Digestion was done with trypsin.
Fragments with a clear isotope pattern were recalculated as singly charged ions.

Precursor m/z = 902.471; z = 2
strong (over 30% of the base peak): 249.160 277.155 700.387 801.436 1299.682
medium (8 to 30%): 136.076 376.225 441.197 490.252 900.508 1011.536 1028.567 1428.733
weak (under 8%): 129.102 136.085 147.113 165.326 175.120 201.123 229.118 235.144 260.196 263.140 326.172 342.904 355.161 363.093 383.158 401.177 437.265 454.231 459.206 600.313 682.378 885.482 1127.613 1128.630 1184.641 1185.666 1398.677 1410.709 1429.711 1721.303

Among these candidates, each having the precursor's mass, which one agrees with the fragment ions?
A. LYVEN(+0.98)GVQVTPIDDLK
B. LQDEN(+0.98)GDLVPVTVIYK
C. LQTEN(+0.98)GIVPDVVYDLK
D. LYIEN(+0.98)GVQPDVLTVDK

Chosen: A (LYVEN(+0.98)GVQVTPIDDLK). Matched b and y ions: 14 for A, 1 for B, 3 for C and 2 for D.

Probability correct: 99%
Identified fragments:
mz,ion
129.102,y1-H2O
136.076,Imm-Y
147.113,y1
201.123,int VT
229.118,int VE
235.144,int YV-CO
249.160,a2
260.196,y2
263.140,int YV
277.155,b2
326.172,int PID
376.225,b3
441.197,int PIDD
490.252,y4
682.378,y6-H2O
700.387,y6
801.436,y7
900.508,y8
1011.536,y9-NH3
1028.567,y9
1127.613,y10
1184.641,y11
1299.682,y12
1410.709,y13-H2O
1428.733,y13
1429.711,b13